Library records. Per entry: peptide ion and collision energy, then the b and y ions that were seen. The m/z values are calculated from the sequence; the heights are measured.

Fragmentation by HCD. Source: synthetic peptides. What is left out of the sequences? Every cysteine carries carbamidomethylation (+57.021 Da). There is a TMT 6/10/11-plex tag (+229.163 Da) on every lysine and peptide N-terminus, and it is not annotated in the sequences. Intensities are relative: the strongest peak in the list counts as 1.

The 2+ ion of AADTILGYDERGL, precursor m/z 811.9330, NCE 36
301.207	0.28 [b1]
345.224	0.17 [y3]
372.244	0.11 [b2]
474.267	1.00 [y4]
487.271	0.51 [b3]
588.319	0.32 [b4]
701.403	0.33 [b5]
717.875	0.13 [b11^2+]
809.379	0.12 [y7]
814.487	0.18 [b6]
871.509	0.18 [b7]
922.463	0.10 [y8]
1034.572	0.07 [b8]
1035.547	0.08 [y9]
1136.595	0.30 [y10]
1149.599	0.26 [b9]
1251.622	0.07 [y11]
1322.659	0.10 [y12]

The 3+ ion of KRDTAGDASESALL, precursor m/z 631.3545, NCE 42
132.102	0.10 [y1]
245.186	0.13 [y2]
372.268	0.04 [b2^2+]
429.782	0.20 [b3^2+]
480.306	0.03 [b4^2+]
515.824	0.02 [b5^2+]
544.335	0.05 [b6^2+]
587.428	0.02 [b1]
601.848	1.00 [b7^2+]
637.367	0.19 [b8^2+]
680.883	0.21 [b9^2+]
745.404	0.37 [b10^2+]
788.920	0.18 [b11^2+]
824.439	0.03 [b12^2+]
858.556	0.02 [b3]
1202.689	0.01 [b7]

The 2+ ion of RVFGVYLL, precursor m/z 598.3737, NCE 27
132.102	0.03 [y1]
245.186	0.11 [y2]
394.753	0.06 [b5^2+]
408.249	0.02 [y3]
476.284	0.44 [b6^2+]
485.340	0.01 [b2]
532.826	1.00 [b7^2+]
788.498	0.10 [b5]
951.561	0.16 [b6]
1064.645	0.05 [b7]

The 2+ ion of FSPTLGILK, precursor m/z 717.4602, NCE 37
376.276	0.80 [y1]
377.239	0.88 [b1]
464.271	1.00 [b2]
485.829	0.02 [y7^2+]
489.360	0.69 [y2]
529.345	0.02 [y8^2+]
561.323	0.02 [b3]
602.444	0.18 [y3]
659.465	0.73 [y4]
662.371	0.27 [b4]
772.549	0.29 [y5]
775.455	0.29 [b5]
832.477	0.50 [b6]
873.597	0.14 [y6]
945.561	0.40 [b7]
970.650	0.87 [y7]
1057.682	0.54 [y8]
1058.645	0.37 [b8]

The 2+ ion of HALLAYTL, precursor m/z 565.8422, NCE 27
132.102	0.05 [y1]
233.150	0.60 [y2]
332.721	0.46 [b4^2+]
367.229	0.03 [b1]
368.239	1.00 [b5^2+]
396.213	0.08 [y3]
438.266	0.05 [b2]
449.771	0.24 [b6^2+]
500.295	0.31 [b7^2+]
551.350	0.16 [b3]
664.434	0.20 [b4]
735.471	0.52 [b5]
898.535	0.21 [b6]
999.582	0.01 [b7]

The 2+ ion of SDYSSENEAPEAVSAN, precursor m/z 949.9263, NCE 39
133.061	0.45 [y1]
204.098	0.11 [y2]
291.130	0.10 [y3]
317.202	0.07 [b1]
432.229	0.45 [b2]
595.292	0.25 [b3]
682.325	0.35 [b4]
687.331	0.04 [y7]
769.357	0.31 [b5]
898.399	0.58 [b6]
1012.442	0.40 [b7]
1141.485	0.98 [b8]
1212.522	1.00 [b9]
1438.617	0.07 [b11]
1509.654	0.04 [b12]